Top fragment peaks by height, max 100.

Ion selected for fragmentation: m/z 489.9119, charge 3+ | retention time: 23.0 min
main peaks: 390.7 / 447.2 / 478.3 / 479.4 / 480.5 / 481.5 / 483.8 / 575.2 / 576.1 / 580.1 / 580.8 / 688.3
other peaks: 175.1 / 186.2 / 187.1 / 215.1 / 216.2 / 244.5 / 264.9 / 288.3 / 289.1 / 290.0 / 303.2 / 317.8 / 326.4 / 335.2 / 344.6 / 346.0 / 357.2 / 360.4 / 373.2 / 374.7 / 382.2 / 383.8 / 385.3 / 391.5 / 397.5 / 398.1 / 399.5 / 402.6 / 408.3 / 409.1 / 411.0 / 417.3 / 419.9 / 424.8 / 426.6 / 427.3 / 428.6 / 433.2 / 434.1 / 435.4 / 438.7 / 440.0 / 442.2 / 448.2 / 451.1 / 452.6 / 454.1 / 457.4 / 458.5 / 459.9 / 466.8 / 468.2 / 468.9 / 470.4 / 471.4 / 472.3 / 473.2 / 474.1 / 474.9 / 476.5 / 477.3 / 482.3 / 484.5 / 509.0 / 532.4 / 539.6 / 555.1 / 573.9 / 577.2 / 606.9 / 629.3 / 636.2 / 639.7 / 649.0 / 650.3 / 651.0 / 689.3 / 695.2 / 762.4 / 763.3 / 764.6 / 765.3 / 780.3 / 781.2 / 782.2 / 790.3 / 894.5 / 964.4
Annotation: {"175.1": "y1 +R", "244.5": "y4(2+) +PTD", "575.2": "y5 +S", "288.3": "y5(2+)", "688.3": "y6 +L", "344.6": "y6(2+)", "451.1": "b4", "780.3": "b7 +SNQ", "390.7": "b7(2+)", "447.2": "b8(2+) +L", "433.2": "b4-H2O", "763.3": "b7-NH3", "580.8": "b11-H2O(2+)", "438.7": "b8-NH3(2+) or b8-H2O(2+)", "483.8": "parent-H2O(3+)", "434.1": "b4-H2O 13C", "576.1": "y5 13C", "689.3": "y6 13C", "781.2": "b7 13C"}
Matches: {"HAIESNQLSPTDR": 0.99}
PTMs: none; Mass error: +1.7 ppm; Share of listed intensity explained: 44%; Cleavages seen: 5 of 12; Order not fixed by the main ion series: H1-E4, S5-Q7, P10-D12

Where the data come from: The peptides come from proteins digested with trypsin. Fragmentation: CID. Fragment tolerance: 0.5 m/z.